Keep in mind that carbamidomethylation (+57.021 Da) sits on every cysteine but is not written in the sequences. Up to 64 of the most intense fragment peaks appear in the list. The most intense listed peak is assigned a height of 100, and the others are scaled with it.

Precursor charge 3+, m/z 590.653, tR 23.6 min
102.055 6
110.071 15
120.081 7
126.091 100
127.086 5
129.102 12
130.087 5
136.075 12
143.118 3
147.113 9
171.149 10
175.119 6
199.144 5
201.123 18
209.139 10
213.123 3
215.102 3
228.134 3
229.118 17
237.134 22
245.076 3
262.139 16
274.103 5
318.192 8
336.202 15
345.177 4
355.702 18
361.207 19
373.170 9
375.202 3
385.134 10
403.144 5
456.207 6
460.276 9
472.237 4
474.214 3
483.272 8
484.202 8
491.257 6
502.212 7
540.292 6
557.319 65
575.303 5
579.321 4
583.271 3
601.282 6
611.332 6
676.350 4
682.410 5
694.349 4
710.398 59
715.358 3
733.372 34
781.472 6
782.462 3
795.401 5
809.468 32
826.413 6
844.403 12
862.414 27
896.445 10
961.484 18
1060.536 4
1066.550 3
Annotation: 147.113 y1, 262.139 y2, 361.207 y3, 460.276 y4, 575.303 y5, 676.350 y6, 733.372 y7, 862.414 y8, 961.484 y9, 237.134 b2, 336.202 b3, 483.272 b4, 540.292 b5, 710.398 b6, 355.702 b6^2, 809.468 b7, 129.102 y1-H2O, 130.087 y1-NH3, 715.358 y7-H2O, 844.403 y8-H2O, 472.237 y9-H2O^2, 318.192 b3-H2O, 209.139 a2, 781.472 a7, 171.149 int VV-CO, 199.144 int VV, 201.123 int VE-CO, 215.102 int DV, 228.134 int GK[Acetyl], 229.118 int VE, 274.103 int GTD, 373.170 int GTDV, 375.202 int FGK[Acetyl], 403.144 int EGTD, 102.055 Imm-E, 110.071 Imm-H, 120.081 Imm-F, 126.091 Imm-K(ac)-NH3, 143.118 Imm-K(ac)
Ranking:
1. HVVFGK[Acetyl]VVEGTDVVDK: 99%
Calculated monoisotopic mass: 1768.9360 Da | Backbone bonds with an ion: 14 of 15 | Taxon: Streptomyces coelicolor | Neutral mass: 1768.937 Da

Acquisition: Taxonomy: Streptomyces coelicolor. The study maps lysine acetylation and succinylation in Streptomyces coelicolor and tests how deleting the sirtuin-type deacylases CobB1 and CobB2 changes them. Wild type was profiled for the acetylome, and wild type, ∆SccobB1 and ∆SccobB2 were quantified in three biological replicates after antibody enrichment of acetylated or succinylated peptides. Experimental condition: strain: M145; material: mycelium cells; medium: TSB with 50 mM glucose; time: log phase, 2 days. The sample was digested using trypsin. Spectra from Q Exactive HF-X, fragmentation method HCD.